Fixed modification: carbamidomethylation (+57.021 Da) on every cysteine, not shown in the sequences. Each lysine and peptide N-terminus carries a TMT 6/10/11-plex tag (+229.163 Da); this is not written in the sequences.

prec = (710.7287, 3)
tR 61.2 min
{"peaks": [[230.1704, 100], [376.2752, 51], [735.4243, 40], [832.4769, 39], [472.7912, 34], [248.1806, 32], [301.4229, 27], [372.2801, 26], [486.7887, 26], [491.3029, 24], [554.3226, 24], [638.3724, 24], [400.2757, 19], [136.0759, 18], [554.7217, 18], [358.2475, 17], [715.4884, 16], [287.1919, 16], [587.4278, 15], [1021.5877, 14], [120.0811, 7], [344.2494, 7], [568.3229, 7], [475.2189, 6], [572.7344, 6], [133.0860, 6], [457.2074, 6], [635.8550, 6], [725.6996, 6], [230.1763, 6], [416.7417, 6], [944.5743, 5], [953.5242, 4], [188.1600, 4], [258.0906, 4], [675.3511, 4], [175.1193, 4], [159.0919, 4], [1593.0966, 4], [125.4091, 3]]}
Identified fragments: tag ion at 230.1704, y1 at 376.2752, y4 at 735.4243, y5 at 832.4769, b4 2+ at 486.7887, y2 at 491.3029, y3 at 638.3724, imm Y at 136.0759, b2 2+ at 358.2475, b2 at 715.4884, b1 at 587.4278, imm F at 120.0811, b5 2+ at 568.3229, internal PPFD at 457.2074, y5 2+ at 416.7417, internal PC at 258.0906
Candidate: KQPCYYPPFDK - firm, 99%
Modified residues: only the fixed ones
Share of listed intensity explained: 58%
From protein: Phosphatidylinositol 4,5-bisphosphate 3-kinase catalytic subunit beta isoform (Pik3cb, Q8BTI9)
Organism: Mus musculus
Neutral mass: 2129.164 Da
Order not fixed by the main ion series: P3-C4

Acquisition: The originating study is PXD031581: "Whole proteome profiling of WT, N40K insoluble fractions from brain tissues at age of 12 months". The sample originates from Mus musculus. The sample: run type: fraction series; material: hippocampus; time: 12 months of age; extract: RIPA-insoluble fraction (8 M urea, 2% SDS); tmt mix: wild type and N40K transgenic; fraction: 25. The protease here was trypsin. Instrument: Q Exactive HF; fragmentation: HCD.